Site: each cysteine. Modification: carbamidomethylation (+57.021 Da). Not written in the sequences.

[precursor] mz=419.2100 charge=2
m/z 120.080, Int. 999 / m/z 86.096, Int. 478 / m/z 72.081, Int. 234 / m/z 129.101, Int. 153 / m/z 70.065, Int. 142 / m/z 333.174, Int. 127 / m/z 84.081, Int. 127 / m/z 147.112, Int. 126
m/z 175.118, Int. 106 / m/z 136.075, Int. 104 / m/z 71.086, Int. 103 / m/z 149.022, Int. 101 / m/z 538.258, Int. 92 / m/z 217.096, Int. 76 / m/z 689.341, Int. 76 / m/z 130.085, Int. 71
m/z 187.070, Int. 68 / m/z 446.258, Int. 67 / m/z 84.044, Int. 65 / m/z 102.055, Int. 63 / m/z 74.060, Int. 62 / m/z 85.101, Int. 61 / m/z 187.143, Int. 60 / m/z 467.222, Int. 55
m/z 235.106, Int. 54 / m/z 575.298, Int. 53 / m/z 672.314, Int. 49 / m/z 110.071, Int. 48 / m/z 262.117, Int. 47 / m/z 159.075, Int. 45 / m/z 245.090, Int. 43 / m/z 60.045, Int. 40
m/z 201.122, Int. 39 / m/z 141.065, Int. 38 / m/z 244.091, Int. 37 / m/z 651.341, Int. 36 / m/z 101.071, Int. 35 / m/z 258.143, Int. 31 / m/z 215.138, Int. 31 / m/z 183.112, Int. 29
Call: FNELGEK at M+1 (90%) or ADLAYER (10%)
Different peptides fit this precursor.
Molecular formula: C37H57N9O13 | Precursor neutral mass: 836.405 Da (M+1 peak) | Order not shown by the fragments: G5-E6
Assigned peaks (top candidate): {"84.044": "immonium E-H2O", "84.081": "immonium K-NH3", "86.096": "immonium L/I", "102.055": "immonium E", "120.080": "immonium F", "129.101": "y1-H2O", "130.085": "y1-NH3", "147.112": "y1", "159.075": "internal GE-CO", "187.070": "internal GE", "244.091": "internal NE", "245.090": "b2-NH3", "258.143": "y2-H2O", "262.117": "b2", "333.174": "y3", "446.258": "y4", "575.298": "y5", "672.314": "y6-NH3", "689.341": "y6"}

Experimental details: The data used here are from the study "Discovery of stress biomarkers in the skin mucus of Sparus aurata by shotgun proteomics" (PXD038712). The specimen is from Sparus aurata. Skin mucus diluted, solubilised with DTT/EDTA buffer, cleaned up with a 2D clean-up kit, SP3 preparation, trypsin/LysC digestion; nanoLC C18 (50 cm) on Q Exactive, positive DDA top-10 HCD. Conditions of this sample: material: skin mucus; treatment: repeated net-handling. Digestion enzyme: trypsin. The experiment used Q Exactive as its mass spectrometer.